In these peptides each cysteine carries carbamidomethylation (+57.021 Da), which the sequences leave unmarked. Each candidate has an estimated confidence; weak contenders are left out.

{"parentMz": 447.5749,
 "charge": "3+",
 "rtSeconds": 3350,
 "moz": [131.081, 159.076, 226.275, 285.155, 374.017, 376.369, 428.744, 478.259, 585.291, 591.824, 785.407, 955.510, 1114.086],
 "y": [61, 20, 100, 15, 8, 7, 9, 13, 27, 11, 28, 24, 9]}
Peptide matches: {"SAGGIGLSIHCIR": "90%"}
Mods: only the fixed ones | Elemental formula: C56H97N19O17S | Theoretical neutral mass: 1339.7031 Da | Cleavages seen: 4 of 12 | Precursor neutral mass: 1339.703 Da
Labelled peaks:
* 131.081 = a2
* 159.076 = b2
* 285.155 = int. GGIG
* 478.259 = y8(2+)
* 585.291 = y4
* 591.824 = y11(2+)
* 785.407 = y6
* 955.510 = y8

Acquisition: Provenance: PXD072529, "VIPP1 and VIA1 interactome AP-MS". Species listed for the study: Synechocystis sp. PCC 6803 and Chlamydomonas reinhardtii. The sample: extract: co-immunoprecipitation eluate, in-gel trypsin digest. Proteolysis was carried out with trypsin. The spectra were recorded with HCD fragmentation.